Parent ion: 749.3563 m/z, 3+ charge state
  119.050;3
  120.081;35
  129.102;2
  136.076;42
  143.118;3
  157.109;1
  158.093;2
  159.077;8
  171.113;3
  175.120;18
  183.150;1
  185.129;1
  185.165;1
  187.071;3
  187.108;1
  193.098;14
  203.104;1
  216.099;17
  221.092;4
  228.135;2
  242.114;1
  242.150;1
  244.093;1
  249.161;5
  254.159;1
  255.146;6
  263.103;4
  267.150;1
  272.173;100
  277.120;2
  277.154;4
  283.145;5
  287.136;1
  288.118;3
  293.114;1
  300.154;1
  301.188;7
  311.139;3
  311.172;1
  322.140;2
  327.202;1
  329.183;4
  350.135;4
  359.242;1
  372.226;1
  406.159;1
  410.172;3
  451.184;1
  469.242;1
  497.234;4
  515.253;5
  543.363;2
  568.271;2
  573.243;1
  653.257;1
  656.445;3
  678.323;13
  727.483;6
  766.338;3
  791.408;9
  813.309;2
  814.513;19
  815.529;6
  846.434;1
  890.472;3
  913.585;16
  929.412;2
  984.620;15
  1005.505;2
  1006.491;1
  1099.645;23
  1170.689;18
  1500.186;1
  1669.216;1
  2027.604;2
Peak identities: [(175.12, "y1 +R"), (272.17, "y2 +P"), (515.25, "y4 +QD"), (678.32, "y5 +Y"), (791.41, "y6 +L"), (890.47, "y7 +V"), (1005.51, "y8 +D"), (221.09, "b2 +GY"), (322.14, "b3 +T"), (157.11, "y1-H2O"), (158.09, "y1-NH3"), (255.15, "y2-NH3"), (568.27, "y9-NH3 2+"), (653.26, "b6-H2O"), (766.34, "b7-H2O"), (929.41, "b8-H2O"), (193.10, "a2"), (187.07, "GE internal"), (244.09, "QD internal"), (249.16, "YI-CO internal"), (263.10, "FD internal"), (277.15, "YI internal"), (283.15, "YF-CO internal"), (288.12, "TGE internal"), (293.11, "EY internal"), (311.14, "YF internal"), (350.14, "GEY internal"), (410.17, "FFD internal"), (451.18, "YTGE internal"), (120.08, "imm(F)"), (136.08, "imm(Y)")]
Likeliest peptide: GYTGEYIYFFDVLYQDPR (near certain, 99%)
PTMs: none
Calculated monoisotopic mass: 2245.0368 Da
Mass error: +4.6 ppm
Intensity explained: 61%
Bonds covered: 9 of 17
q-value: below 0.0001
Order not fixed by the main ion series: G1-Y2, G4-F10, Q15-D16
Another precursor seems to contribute: TGGLADAVSALALALR (2+, m/z 749.94): b2 159.08, b3 216.10, b4 329.18, y3 359.24, y5 543.36, y6 656.45, y7 727.48, y8 814.51, y9 913.59, y10 984.62, y11 1099.65, y12 1170.69

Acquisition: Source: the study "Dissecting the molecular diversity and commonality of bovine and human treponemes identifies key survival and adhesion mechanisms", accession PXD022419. Recorded for this sample: material: cell pellet. Proteolysis was carried out with trypsin. The experiment used Q Exactive as its mass spectrometer.